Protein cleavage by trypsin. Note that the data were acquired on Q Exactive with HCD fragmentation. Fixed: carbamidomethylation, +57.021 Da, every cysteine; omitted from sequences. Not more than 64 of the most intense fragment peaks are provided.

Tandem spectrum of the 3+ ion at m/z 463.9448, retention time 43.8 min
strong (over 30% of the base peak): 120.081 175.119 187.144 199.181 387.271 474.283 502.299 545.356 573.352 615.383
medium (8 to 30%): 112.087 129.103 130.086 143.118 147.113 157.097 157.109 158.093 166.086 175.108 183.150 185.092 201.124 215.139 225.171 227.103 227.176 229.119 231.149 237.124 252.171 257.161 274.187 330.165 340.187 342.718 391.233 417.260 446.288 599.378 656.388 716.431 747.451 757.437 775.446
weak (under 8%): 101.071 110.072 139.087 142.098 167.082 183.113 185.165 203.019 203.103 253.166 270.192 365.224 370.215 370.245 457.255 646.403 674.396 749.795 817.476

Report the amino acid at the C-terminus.
Arginine, i.e. R.

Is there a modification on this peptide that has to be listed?
No reportable modification.

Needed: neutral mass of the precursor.
From (m/z − 1.00728) × 3 we get 1388.813 Da.

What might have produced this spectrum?
RLFGVTTLDIVR
Est. probability: 99%

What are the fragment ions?
- 502.30: y4
- 474.28: b4
- 187.14: int TL-CO
- 175.12: y1
- 387.27: y3
- 545.36: a5
- 120.08: immonium F
- 573.35: b5
- 615.38: y5
- 201.12: int VT
- 257.16: y2-NH3
- 274.19: y2
- 656.39: b6-H2O
- 716.43: y6
- 215.14: int TL
- 129.10: int GV-CO
- 185.09: int TT-H2O
- 229.12: int LD
- 757.44: b7-H2O
- 446.29: a4
- 175.11: int TT-CO
- 417.26: b3
- 747.45: a7
- 158.09: y1-NH3
- 157.11: y1-H2O
- 330.17: int TLD
- 157.10: int GV
- 112.09: immonium R-NH3
- 775.45: b7
- 817.48: y7
- 253.17: b2-NH3
- 270.19: b2
- 183.11: int VT-H2O
- 203.10: int TT
- 370.25: y3-NH3
- 646.40: a6
- 674.40: b6
- 457.26: b4-NH3

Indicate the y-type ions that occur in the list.
y1, y2, y3, y4, y5, y6 and y7.

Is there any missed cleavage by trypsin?
Yes, 1: after R1.

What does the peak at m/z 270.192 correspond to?
What appears at m/z 270.192 is b2, namely the first 2 residues (RL), charge 1+.

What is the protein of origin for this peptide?
Malate dehydrogenase, mitochondrial (A0A1I8J0Z1), residues 174 to 185; number of other genes with the same peptide: 12.